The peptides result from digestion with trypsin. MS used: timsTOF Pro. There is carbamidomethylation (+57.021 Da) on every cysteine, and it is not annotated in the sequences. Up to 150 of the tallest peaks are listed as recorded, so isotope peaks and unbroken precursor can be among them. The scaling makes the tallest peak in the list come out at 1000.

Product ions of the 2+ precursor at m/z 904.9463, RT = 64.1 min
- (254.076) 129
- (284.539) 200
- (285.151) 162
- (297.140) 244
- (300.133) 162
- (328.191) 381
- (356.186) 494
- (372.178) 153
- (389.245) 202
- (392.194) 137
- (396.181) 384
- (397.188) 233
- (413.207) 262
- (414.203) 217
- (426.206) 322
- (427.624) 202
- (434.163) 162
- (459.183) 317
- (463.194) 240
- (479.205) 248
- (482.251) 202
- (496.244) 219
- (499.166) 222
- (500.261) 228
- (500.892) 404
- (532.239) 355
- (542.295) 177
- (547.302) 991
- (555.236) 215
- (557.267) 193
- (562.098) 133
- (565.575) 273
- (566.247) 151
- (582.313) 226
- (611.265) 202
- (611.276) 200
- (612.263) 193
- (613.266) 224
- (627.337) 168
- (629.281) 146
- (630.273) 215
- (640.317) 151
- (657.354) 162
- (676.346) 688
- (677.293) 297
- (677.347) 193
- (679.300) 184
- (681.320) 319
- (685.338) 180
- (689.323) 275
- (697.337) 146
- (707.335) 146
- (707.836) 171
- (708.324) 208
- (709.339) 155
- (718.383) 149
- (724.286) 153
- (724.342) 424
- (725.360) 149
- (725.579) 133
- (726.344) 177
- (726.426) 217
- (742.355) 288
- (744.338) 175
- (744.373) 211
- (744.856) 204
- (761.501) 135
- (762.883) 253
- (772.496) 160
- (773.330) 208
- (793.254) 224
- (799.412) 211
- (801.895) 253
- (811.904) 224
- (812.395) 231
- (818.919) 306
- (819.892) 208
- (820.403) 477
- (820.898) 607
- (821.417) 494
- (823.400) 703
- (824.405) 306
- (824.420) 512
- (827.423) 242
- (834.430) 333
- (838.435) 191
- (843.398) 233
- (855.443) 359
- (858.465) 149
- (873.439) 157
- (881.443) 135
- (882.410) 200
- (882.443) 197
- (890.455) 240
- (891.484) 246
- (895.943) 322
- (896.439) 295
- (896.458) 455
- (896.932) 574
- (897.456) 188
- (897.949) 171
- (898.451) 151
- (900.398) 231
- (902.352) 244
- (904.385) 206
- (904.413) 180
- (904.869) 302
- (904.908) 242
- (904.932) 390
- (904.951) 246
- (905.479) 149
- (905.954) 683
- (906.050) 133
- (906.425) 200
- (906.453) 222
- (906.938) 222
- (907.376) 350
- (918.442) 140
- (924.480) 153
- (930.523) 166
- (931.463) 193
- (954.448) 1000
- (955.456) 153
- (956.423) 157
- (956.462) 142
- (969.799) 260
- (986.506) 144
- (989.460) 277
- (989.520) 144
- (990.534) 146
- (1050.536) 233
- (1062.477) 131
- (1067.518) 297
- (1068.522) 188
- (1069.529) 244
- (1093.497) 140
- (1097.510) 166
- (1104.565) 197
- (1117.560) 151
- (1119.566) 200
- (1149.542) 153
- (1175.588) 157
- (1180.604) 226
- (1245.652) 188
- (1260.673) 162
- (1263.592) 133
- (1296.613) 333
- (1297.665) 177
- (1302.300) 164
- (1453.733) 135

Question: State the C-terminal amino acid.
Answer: Lysine (K).

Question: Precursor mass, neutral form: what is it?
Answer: That works out to 1807.878 Da: (m/z − 1.00728) × 2.

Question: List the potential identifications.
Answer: GINAGTDILMFEGTELK (0.99)

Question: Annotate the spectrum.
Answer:
- 547.302: y(5)
- 676.346: y(6)
- 823.400: y(7)
- 954.448: y(8)
- 1067.518: y(9)
- 1180.604: y(10)
- 762.883: y(14)^2
- 819.892: y(15)^2
- 285.151: b(3)
- 356.186: b(4)
- 413.207: b(5)
- 629.281: b(7)
- 742.355: b(8)
- 855.443: b(9)
- 396.181: b(5)-NH3
- 496.244: b(6)-H2O
- 611.276: b(7)-H2O
- 724.342: b(8)-H2O
- 838.435: b(9)-NH3
- 328.191: a(4)
- 895.943: precursor-H2O^2
- 904.951: precursor^2
- 392.194: LMF internal
- 677.347: y(6) iso1
- 824.405: y(7) iso1
- 896.439: precursor-H2O^2 iso1
- 955.456: y(8) iso1
- 956.462: y(8) iso2
- 1068.522: y(9) iso1
- 1069.529: y(9) iso2

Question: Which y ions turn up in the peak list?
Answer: y5, y6, y7, y8, y9, y10, y14 and y15.

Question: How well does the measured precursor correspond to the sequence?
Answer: Calculation gives m/z 904.9586, hence an error of -13.6 ppm.

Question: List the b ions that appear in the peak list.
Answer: b3, b4, b5, b7, b8 and b9.